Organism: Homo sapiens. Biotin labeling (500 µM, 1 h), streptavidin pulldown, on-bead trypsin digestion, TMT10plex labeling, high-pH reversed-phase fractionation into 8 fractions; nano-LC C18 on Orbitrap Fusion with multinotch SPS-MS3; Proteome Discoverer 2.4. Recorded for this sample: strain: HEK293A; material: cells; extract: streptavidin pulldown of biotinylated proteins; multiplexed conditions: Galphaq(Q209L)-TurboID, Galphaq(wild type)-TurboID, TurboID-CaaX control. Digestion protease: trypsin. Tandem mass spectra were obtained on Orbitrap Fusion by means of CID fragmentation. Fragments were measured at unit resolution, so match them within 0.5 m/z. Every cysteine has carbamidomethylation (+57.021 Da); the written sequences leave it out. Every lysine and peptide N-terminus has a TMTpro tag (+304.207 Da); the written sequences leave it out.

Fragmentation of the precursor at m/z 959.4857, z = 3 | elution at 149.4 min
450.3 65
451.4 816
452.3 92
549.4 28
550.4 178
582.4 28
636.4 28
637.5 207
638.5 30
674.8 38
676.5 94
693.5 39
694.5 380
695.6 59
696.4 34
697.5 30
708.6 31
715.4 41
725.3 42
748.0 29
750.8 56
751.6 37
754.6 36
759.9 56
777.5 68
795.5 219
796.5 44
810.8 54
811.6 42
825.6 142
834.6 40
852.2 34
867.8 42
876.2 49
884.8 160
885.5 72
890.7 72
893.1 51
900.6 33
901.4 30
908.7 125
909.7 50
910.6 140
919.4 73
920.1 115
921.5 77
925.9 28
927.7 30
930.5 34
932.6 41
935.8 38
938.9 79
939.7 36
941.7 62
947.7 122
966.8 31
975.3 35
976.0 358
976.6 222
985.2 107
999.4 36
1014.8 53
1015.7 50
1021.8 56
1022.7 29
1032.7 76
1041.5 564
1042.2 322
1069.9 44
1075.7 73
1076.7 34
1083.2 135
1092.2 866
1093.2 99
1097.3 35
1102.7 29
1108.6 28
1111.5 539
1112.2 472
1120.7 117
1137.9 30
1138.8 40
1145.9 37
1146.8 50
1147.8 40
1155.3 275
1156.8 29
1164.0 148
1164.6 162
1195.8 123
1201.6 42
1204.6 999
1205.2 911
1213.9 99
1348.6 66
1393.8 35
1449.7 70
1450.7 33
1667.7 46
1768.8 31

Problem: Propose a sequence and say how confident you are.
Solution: YLDGMDSDFTSMTSLLTGSVK
Probability: 0.99

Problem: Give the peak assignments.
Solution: 451.4 (y1); 452.3 (y1 M+1); 550.4 (y2); 637.5 (y3); 638.5 (y3 M+1); 676.5 (y4-18); 694.5 (y4); 695.6 (y4 M+1); 777.5 (y5-18); 795.5 (y5); 796.5 (y5 M+1); 825.6 (b12-18^2+); 884.8 (b13^2+); 890.7 (y6-18); 908.7 (y6); 909.7 (y6 M+1); 976.0 (b15-18^2+); 985.2 (b15^2+); 999.4 (b6); 1021.8 (y7); 1022.7 (y7 M+1); 1041.5 (b16^2+); 1083.2 (b17-18^2+); 1092.2 (b17^2+); 1111.5 (b18-18^2+); 1120.7 (b18^2+); 1155.3 (b19-18^2+); 1164.0 (b19^2+); 1201.6 (b8); 1205.2 (y20^2+); 1213.9 (b20^2+); 1348.6 (b9); 1449.7 (b10); 1450.7 (b10 M+1); 1667.7 (b12); 1768.8 (b13)

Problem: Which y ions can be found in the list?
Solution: y1, y2, y3, y4, y5, y6, y7 and y20.

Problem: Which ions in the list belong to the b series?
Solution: b6, b8, b9, b10, b12, b13, b15, b16, b17, b18, b19 and b20.

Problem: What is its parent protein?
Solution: BET1-like protein (BET1L, Q9NYM9), residues 52 to 72.